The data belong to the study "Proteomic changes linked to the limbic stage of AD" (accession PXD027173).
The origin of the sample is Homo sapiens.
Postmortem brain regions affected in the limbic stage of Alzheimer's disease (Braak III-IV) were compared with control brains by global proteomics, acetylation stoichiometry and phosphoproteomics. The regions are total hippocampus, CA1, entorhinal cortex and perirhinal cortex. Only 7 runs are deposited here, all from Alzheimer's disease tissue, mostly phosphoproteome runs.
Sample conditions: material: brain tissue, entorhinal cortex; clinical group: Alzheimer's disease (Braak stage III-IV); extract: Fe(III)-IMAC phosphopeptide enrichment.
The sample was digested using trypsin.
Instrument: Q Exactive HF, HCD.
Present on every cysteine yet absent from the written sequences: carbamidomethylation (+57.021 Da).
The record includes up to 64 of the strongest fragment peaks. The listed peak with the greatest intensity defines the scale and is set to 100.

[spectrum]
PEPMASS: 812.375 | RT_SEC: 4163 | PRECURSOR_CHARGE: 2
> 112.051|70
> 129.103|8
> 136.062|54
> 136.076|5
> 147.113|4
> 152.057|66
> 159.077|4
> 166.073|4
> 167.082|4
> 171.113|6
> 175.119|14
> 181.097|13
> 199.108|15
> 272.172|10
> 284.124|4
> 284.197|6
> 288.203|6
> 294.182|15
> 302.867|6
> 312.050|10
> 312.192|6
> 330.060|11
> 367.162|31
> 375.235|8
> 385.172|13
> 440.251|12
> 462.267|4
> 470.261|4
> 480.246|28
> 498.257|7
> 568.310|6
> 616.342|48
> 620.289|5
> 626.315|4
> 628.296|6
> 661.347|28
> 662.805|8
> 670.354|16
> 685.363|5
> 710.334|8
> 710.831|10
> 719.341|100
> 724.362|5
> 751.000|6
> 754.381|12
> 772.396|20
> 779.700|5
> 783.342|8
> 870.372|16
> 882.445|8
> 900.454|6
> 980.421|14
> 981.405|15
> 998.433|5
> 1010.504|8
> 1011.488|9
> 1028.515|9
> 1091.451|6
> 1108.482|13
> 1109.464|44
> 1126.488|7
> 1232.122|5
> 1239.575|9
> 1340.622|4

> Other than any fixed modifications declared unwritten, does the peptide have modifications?
Yes, this peptide has phosphorylation on S9.

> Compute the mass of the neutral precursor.
1622.735 Da, which is the difference m/z − 1.00728 multiplied by 2.

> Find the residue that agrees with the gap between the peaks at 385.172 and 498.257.
Here the gap is 113.085, a match for leucine or isoleucine (L/I) with its residue mass of 113.084.

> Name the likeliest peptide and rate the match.
DAPTIQQSS(ph)PGSSLR, probability 99%

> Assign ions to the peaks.
y13^2+ 719.341; y6 616.342; y10-17 1109.464; b4-18 367.162; b5-18 480.246; y8-98 772.396; y13-98^2+ 670.354; y8 870.372; internal-PT 199.108; y9-17 981.405; internal-PTI-18 294.182; y1 175.119; y9-18 980.421; b4 385.172; internal-PT-18 181.097; y10-18 1108.482; b7 754.381; internal-PTIQ 440.251; y13-17^2+ 710.831; y11 1239.575; y10-98 1028.515; y13-18^2+ 710.334; y3 375.235; y7 783.342; b5 498.257; y10 1126.488; y9-98 900.454; internal-PTIQQ 568.310; internal-PTI 312.192; internal-PT-28 171.113; y2 288.203; y7-98 685.363; y11^2+ 620.289; y9 998.433; y12 1340.622; a5 470.261; a2 159.077; b6 626.315; b3 284.124; y4 462.267